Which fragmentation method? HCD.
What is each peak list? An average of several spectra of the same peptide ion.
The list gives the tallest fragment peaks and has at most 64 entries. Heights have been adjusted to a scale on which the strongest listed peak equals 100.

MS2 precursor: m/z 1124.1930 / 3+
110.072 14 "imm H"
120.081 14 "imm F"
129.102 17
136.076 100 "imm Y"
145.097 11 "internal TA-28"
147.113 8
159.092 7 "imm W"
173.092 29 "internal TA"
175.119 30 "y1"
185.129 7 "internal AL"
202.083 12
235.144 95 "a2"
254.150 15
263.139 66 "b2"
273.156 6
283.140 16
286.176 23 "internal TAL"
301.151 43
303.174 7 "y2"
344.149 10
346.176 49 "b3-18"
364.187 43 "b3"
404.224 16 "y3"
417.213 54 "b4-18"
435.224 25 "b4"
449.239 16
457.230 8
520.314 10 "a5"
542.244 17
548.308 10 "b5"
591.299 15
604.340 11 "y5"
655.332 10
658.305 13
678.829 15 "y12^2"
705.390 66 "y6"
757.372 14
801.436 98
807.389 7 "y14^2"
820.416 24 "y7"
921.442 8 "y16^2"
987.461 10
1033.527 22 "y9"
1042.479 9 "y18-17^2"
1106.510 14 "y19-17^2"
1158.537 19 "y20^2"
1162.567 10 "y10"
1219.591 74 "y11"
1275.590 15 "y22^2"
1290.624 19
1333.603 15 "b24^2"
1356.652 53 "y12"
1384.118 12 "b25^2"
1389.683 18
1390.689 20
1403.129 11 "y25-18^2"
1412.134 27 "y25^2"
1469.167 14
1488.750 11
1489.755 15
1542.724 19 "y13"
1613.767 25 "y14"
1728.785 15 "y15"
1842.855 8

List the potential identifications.
  YVTALGTDSFSQQMLDAWHGENVDTSLTQR	99%

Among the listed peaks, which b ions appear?
b2, b3, b4, b5, b24 and b25.

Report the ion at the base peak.
What appears at m/z 136.076 is imm Y, namely the immonium ion of tyrosine.

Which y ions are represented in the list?
y1, y2, y3, y5, y6, y7, y9, y10, y11, y12, y13, y14, y15, y16, y20, y22 and y25.